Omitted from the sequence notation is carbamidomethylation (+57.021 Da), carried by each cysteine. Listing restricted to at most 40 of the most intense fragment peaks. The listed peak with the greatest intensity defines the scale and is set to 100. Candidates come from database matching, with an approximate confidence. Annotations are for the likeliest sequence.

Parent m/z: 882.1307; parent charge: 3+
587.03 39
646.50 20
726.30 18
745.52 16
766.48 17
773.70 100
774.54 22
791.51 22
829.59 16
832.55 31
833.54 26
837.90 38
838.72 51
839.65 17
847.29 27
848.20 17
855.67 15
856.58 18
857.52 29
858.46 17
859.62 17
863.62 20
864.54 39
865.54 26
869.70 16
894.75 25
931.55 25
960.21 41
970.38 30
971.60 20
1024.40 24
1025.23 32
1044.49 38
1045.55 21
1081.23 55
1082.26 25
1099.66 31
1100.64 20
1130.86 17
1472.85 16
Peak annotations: 587.03 = y11^2+, 726.30 = b7, 773.70 = y14^2+, 791.51 = y7, 837.90 = y15^2+, 857.52 = b8, 858.46 = b8 M+1, 894.75 = y16^2+, 960.21 = y17^2+, 1024.40 = y18^2+, 1044.49 = y10, 1045.55 = y10 M+1, 1081.23 = y19^2+, 1099.66 = b10, 1100.64 = b10 M+1, 1130.86 = y20^2+, 1472.85 = b13
First choice: LAAEVLEMIEPYIKPGVTTGELDR (confidence 0.90)
Mods: none; Calculated monoisotopic mass: 2643.3830 Da; Error: -4.8 ppm; Intensity explained: 50%; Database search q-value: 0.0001; Order taken from the database: L1-E4, P11-I13, P15-V17, T18-R24

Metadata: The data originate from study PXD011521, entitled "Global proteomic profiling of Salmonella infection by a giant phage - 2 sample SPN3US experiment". Proteins were cut into peptides with trypsin. The peptides were measured on LTQ Orbitrap Velos. Fragment masses are of low resolution, good to about 0.5 m/z.